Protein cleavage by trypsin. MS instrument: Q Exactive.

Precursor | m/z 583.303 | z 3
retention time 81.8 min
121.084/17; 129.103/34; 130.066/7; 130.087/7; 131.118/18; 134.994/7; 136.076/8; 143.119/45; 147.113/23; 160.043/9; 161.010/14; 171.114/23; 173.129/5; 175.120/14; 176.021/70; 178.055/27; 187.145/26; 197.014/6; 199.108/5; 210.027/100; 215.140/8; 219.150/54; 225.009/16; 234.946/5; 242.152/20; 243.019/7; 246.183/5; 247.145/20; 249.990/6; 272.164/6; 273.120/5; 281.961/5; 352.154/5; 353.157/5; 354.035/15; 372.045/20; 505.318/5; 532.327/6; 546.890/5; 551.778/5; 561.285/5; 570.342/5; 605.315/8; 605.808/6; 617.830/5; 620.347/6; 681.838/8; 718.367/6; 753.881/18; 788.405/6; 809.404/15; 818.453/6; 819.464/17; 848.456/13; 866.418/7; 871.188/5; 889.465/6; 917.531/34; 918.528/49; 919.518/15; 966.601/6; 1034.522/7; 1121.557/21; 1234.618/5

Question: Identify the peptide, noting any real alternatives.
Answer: IQASGGLSDADIDKMVK - 99%

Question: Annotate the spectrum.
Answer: y(1)-18 = 129.103, y(1)-17 = 130.087, y(1) = 147.113, b(2) = 242.152, y(2) = 246.183, y(4) = 505.318, y(10)(2+) = 561.285, y(11)(2+) = 617.830, y(5) = 620.347, y(14)(2+) = 718.367, y(15)(2+) = 753.881, y(16)-17(2+) = 809.404, y(7) = 848.456, y(9) = 1034.522, y(10) = 1121.557, y(11) = 1234.618

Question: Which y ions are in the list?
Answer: y1, y2, y4, y5, y7, y9, y10, y11, y14 and y15.

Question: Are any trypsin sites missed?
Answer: The count is 1, after K14.

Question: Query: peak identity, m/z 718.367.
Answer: The peak at m/z 718.367 is the ion y(14)(2+), which here means the last 14 residues (SGGLSDADIDKMVK), charge 2+.

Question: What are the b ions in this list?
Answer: b2.